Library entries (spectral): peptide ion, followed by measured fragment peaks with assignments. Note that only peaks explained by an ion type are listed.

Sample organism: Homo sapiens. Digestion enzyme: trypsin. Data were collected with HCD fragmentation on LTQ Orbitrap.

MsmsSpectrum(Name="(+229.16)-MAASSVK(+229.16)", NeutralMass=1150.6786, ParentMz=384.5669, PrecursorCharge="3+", mz=[147.0765,157.0610,159.1130,175.0711,187.1081,230.1705,333.2161,359.2500,361.2111,376.2761,404.2533,432.2481,475.2908,475.3443,503.2854,562.3222,562.3772,572.3070,590.3175,649.3542,649.4119,659.3395,677.3494], intensity=[2,2,13,1,1,42,9,3,28,100,11,58,7,18,30,5,8,17,14,5,1,9,5], ann=["int SS-CO","int SS-H2O","int SV-CO","int SS","int SV","whole tag","a1","y1-NH3","b1","y1","a2","b2","a3","y2","b3","a4","y3","b4-H2O","b4","a5","y4","b5-H2O","b5"])
Probability: 0.99

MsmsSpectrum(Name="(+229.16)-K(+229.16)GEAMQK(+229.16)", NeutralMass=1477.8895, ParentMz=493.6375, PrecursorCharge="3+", mz=[230.1705,294.2184,376.2764,387.2502,422.7690,487.3109,488.2891,504.3343,552.3202,587.4308,635.3756,706.4116,773.4947,816.5340,844.5312,892.4775,975.5761], intensity=[100,5,22,40,20,6,17,16,11,5,14,15,9,4,13,16,5], ann=["whole tag","b1 2+","y1","b3 2+","b4 2+","y2-NH3","b5 2+","y2","b6 2+","b1","y3","y4","b3","a4","b4","y6","b5"])
Probability: 0.99

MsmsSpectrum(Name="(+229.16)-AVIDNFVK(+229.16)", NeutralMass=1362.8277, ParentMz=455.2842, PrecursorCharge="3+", mz=[120.0809,230.0776,230.1708,273.2134,301.2075,359.2520,372.2814,376.2764,400.2765,475.3448,485.3664,513.3614,622.4144,628.3875,714.4337,742.4311], intensity=[100,2,26,5,19,1,9,69,40,30,2,14,3,37,4,18], ann=["immonium F","int DN","whole tag","a1","b1","y1-NH3","a2","y1","b2","y2","a3","b3","y3","b4","a5","b5"])
Probability: 0.99